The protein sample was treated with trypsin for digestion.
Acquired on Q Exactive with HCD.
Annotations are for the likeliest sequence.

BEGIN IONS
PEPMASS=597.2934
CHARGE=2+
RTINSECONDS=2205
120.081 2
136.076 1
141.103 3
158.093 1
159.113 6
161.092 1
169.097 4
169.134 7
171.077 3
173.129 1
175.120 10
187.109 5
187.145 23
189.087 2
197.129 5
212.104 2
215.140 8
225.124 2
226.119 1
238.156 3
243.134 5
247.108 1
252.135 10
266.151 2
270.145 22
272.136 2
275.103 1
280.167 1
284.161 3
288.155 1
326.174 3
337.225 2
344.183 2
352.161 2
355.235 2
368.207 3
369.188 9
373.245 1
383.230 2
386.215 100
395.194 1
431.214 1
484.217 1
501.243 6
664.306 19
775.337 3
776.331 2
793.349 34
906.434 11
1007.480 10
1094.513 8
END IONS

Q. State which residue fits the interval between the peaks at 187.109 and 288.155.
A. gap=101.046; residue=threonine (T); residue mass=101.048

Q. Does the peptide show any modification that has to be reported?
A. No, nothing to report.

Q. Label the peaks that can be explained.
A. 175.120 [y1], 386.215 [y3], 501.243 [y4], 664.306 [y5], 793.349 [y6], 906.434 [y7], 1007.480 [y8], 1094.513 [y9], 187.109 [b2], 288.155 [b3], 158.093 [y1-NH3], 272.136 [y2-NH3], 368.207 [y3-H2O], 369.188 [y3-NH3], 484.217 [y4-NH3], 775.337 [y6-H2O], 169.097 [b2-H2O], 270.145 [b3-H2O], 383.230 [b4-H2O], 159.113 [a2], 161.092 [ST-CO internal], 171.077 [ST-H2O internal], 187.145 [TI-CO internal], 189.087 [ST internal], 197.129 [TI-H2O internal], 212.104 [PN internal], 215.140 [TI internal], 225.124 [IE-H2O internal], 243.134 [IE internal], 326.174 [TIE-H2O internal], 344.183 [TIE internal], 431.214 [STIE internal], 136.076 [imm Y]

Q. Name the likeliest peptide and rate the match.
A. {"VSTIEYDPNR": "almost certain, 99%"}

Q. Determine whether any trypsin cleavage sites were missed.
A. Missed cleavages: none.

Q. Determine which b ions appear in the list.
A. b2 and b3.